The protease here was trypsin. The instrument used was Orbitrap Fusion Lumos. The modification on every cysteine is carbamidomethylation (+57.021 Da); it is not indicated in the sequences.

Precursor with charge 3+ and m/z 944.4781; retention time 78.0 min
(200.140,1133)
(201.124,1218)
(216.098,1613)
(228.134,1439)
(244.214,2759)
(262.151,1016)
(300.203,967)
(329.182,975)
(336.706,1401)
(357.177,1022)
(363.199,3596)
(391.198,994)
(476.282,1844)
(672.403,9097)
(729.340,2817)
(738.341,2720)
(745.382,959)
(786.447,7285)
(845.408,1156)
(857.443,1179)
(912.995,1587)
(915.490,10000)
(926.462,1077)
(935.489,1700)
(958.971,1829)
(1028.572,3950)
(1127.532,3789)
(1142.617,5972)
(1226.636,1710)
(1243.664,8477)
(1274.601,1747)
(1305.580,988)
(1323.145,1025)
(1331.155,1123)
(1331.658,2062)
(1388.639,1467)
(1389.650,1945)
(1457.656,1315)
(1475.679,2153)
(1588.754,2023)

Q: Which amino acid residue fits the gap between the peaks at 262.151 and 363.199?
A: A residue mass of 101.048, that of threonine (T), matches the observed gap of 101.048.

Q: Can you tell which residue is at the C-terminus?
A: Residue: arginine (R).

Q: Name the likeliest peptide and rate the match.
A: AVGEEQLREDFNSITNLENPVITSR - very high, 99%

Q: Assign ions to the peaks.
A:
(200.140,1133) a_3
(201.124,1218) internal SI
(216.098,1613) internal TN
(228.134,1439) b_3
(244.214,2759) ?
(262.151,1016) y_2
(300.203,967) ?
(329.182,975) a_4
(336.706,1401) y_6^2
(357.177,1022) b_4
(363.199,3596) y_3
(391.198,994) ?
(476.282,1844) y_4
(672.403,9097) y_6
(729.340,2817) b_13-H2O^2
(738.341,2720) b_13^2
(745.382,959) ?
(786.447,7285) y_7
(845.408,1156) b_15^2
(857.443,1179) ?
(912.995,1587) ?
(915.490,10000) y_8
(926.462,1077) ?
(935.489,1700) ?
(958.971,1829) b_17^2
(1028.572,3950) y_9
(1127.532,3789) b_10
(1142.617,5972) y_10
(1226.636,1710) y_11-NH3
(1243.664,8477) y_11
(1274.601,1747) b_11
(1305.580,988) ?
(1323.145,1025) ?
(1331.155,1123) y_23^2
(1331.658,2062) y_23^2 13C
(1388.639,1467) b_12
(1389.650,1945) b_12 13C
(1457.656,1315) b_13-H2O
(1475.679,2153) b_13
(1588.754,2023) b_14